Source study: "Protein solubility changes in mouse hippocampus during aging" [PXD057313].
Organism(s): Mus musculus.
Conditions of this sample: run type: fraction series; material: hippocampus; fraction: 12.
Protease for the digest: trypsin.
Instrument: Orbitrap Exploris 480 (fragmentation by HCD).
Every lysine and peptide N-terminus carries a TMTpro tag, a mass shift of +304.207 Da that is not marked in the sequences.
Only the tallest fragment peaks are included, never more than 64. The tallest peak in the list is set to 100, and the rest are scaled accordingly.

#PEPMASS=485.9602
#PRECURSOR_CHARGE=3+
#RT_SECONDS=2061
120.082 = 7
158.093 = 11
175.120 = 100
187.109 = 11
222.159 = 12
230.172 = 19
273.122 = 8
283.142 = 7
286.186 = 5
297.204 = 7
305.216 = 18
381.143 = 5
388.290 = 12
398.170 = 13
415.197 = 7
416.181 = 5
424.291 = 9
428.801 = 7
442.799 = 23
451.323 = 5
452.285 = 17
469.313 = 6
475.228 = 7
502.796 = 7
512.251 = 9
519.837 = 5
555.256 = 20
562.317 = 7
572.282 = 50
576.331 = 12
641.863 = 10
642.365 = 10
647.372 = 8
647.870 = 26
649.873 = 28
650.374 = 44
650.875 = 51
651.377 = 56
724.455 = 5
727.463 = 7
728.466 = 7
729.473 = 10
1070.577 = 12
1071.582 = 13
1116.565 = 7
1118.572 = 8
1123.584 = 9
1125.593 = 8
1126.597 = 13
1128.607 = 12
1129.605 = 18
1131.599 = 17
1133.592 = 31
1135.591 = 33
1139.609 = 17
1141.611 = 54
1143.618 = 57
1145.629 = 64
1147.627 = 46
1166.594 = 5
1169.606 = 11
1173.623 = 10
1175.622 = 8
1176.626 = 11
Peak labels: 120.082 = imm F; 158.093 = y1-NH3; 175.120 = y1; 273.122 = y2-NH3; 283.142 = internal-PGQ; 305.216 = tag ion; 398.170 = internal-PGQD; 424.291 = a1; 442.799 = b2++; 452.285 = b1; 475.228 = y4; 502.796 = y6++; 519.837 = b4++; 555.256 = y5-NH3; 572.282 = y5
Suggested sequence: FKPGQDR
ID confidence: near certain
Calculated monoisotopic mass: 1454.8491 Da | Backbone bonds with an ion: 5 of 6 | Organism: Mus musculus